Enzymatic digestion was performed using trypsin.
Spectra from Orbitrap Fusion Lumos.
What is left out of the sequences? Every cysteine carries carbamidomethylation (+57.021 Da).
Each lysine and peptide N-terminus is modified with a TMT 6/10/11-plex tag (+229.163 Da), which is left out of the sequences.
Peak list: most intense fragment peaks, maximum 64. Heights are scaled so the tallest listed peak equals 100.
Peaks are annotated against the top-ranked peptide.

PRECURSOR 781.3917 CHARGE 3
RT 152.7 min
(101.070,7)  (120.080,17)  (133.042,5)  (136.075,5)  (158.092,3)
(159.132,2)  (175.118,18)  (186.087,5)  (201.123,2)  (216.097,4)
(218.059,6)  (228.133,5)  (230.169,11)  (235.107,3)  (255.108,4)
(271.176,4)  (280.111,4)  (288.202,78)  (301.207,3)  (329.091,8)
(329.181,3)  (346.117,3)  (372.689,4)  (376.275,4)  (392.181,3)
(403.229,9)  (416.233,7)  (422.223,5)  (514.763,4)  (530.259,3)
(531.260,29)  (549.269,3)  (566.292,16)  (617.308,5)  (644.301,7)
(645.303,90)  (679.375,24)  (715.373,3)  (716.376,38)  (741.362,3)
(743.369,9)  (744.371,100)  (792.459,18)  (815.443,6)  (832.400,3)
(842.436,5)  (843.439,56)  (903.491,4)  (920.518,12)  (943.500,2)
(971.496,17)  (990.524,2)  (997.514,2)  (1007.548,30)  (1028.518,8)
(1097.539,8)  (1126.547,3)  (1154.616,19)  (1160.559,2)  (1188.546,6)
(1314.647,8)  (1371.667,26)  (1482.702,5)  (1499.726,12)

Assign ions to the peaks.
175.118 y1 +R, 288.202 y2 +I, 403.229 y3 +D, 566.292 y4 +Y, 679.375 y5 +L, 792.459 y6 +L, 920.518 y7 +Q, 1007.548 y8 +S, 1154.616 y9 +F, 1314.647 y10 +C, 1371.667 y11 +G, 1499.726 y12 +Q, 301.207 b1 +A, 416.233 b2 +D, 531.260 b3 +D, 645.303 b4 +N, 744.371 b5 +V, 843.439 b6 +V, 971.496 b7 +Q, 1028.518 b8 +G, 1188.546 b9 +C, 158.092 y1-NH3, 271.176 y2-NH3, 549.269 y4-NH3, 903.491 y7-NH3, 990.524 y8-NH3, 1482.702 y12-NH3, 741.362 y12-H2O++, 617.308 a4, 716.376 a5, 815.443 a6, 943.500 a7, 1160.559 a9, 186.087 int QG, 216.097 int SQ, 218.059 int GC, 228.133 int VQ, 235.107 int FS, 329.181 int SQL, 346.117 int QGC, 392.181 int LYD, 101.070 imm. Q, 120.080 imm. F, 133.042 imm. C(cam), 136.075 imm. Y, 230.169 intact tag

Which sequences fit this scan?
ADDNVVQGCFSQLLYDIR [secure, 99%]

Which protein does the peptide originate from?
Tetraspanin (TSPAN1, A0ABI8A6H9), residues 192 to 209.

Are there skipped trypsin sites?
Count: 0.

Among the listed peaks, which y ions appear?
y1, y2, y3, y4, y5, y6, y7, y8, y9, y10, y11 and y12.

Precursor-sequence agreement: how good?
A theoretical m/z of 781.3931 puts the error at -1.8 ppm.